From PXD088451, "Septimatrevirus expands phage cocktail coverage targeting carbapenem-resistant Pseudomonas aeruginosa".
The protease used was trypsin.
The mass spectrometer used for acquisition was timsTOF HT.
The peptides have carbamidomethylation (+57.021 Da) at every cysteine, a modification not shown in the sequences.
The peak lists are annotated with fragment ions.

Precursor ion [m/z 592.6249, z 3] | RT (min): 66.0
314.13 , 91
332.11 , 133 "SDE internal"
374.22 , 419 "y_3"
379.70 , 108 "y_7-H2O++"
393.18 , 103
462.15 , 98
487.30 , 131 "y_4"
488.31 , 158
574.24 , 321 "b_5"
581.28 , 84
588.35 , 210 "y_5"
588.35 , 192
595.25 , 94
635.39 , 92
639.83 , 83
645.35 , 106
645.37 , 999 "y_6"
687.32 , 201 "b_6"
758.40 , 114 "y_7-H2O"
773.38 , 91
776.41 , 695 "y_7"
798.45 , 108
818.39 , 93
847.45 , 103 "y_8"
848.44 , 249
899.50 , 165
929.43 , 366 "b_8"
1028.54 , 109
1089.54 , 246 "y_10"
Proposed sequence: ISDEELNQAMGTIAQR, confident, 99%
Modified residues: none | Theoretical neutral mass: 1774.8520 Da | Bonds covered: 8 of 15 | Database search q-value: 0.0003 | Measured neutral mass: 1774.853 Da